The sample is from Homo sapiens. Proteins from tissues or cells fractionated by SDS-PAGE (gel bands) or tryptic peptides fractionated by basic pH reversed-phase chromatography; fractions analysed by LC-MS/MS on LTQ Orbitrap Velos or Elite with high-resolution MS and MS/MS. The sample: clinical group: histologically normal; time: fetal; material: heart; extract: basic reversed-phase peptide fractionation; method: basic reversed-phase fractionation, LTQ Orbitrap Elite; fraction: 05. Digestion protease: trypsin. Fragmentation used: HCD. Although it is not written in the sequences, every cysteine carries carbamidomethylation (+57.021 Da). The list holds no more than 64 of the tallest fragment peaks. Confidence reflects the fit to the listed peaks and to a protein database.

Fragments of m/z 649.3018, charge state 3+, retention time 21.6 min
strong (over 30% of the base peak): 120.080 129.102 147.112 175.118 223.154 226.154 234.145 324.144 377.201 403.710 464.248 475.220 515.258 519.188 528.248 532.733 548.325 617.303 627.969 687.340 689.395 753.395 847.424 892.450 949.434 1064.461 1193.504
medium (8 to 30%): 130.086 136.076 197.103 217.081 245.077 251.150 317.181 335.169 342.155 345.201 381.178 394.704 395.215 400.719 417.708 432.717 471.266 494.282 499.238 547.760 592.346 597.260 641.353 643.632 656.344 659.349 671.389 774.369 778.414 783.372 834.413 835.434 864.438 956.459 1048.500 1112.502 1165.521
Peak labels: 147.112 y1 +K, 234.145 y2 +S, 381.178 y3 +M[Oxidation], 528.248 y4 +F, 656.344 y5 +K, 753.395 y6 +P, 377.201 y6^2, 499.238 y8^2 +DE, 1112.502 y9 +D, 471.266 b4, 687.340 b6 +SE, 834.413 b7 +F, 417.708 b7^2, 949.434 b8 +D, 475.220 b8^2, 1064.461 b9 +D, 532.733 b9^2, 1193.504 b10 +E, 597.260 b10^2, 783.372 b13^2 +PKF, 129.102 y1-H2O, 130.086 y1-NH3, 317.181 y3-CH4SO, 464.248 y4-CH4SO, 592.346 y5-CH4SO, 689.395 y6-CH4SO, 345.201 y6-CH4SO^2, 432.717 y7-H2O^2, 197.103 b2-NH3, 335.169 b6-H2O^2, 659.349 a6, 627.969 p-CH4SO^3, 643.632 p-NH3^3, 217.081 internal-ES, 226.154 internal-PK, 245.077 internal-DE, 120.080 imm(F)
Match: GRKESEFDDEPKFM[Oxidation]SK (prob. 0.99)
Chemical formula: C83H128N22O30S | Theoretical neutral mass: 1944.8887 Da | Matched intensity: 63% | Bond coverage: 11 of 15 | Species: Homo sapiens | Order taken from the database: G1-E4, S5-E6